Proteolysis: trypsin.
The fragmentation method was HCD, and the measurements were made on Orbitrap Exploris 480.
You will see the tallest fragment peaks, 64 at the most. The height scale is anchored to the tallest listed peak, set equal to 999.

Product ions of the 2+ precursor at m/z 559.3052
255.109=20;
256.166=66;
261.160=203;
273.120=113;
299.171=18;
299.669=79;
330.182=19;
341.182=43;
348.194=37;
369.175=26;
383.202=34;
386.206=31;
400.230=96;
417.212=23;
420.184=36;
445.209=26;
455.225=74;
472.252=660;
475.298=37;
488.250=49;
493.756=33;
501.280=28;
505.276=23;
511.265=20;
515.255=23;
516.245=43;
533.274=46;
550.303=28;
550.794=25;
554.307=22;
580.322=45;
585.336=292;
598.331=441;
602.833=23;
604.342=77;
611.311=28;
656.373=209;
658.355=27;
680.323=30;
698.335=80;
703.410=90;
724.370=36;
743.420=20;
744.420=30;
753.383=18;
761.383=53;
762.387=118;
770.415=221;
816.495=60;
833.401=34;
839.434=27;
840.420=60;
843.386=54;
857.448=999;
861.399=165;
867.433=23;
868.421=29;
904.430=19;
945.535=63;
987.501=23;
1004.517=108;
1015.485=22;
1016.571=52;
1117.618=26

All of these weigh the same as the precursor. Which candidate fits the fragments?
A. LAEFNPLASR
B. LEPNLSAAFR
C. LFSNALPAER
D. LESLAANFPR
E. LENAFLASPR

Which one? C, LFSNALPAER.

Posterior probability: 0.99
Marked peaks:
472.252 → y4
585.336 → y5
656.373 → y6
770.415 → y7
857.448 → y8
1004.517 → y9
261.160 → b2
348.194 → b3
533.274 → b5
455.225 → y4-17
753.383 → y7-17
839.434 → y8-18
840.420 → y8-17
493.756 → y9-18^2
330.182 → b3-18
445.209 → b4-17
516.245 → b5-17
505.276 → a5
550.303 → p-18^2
550.794 → p-17^2
255.109 → int SNA-18
273.120 → int SNA
299.171 → int NAL
386.206 → int SNAL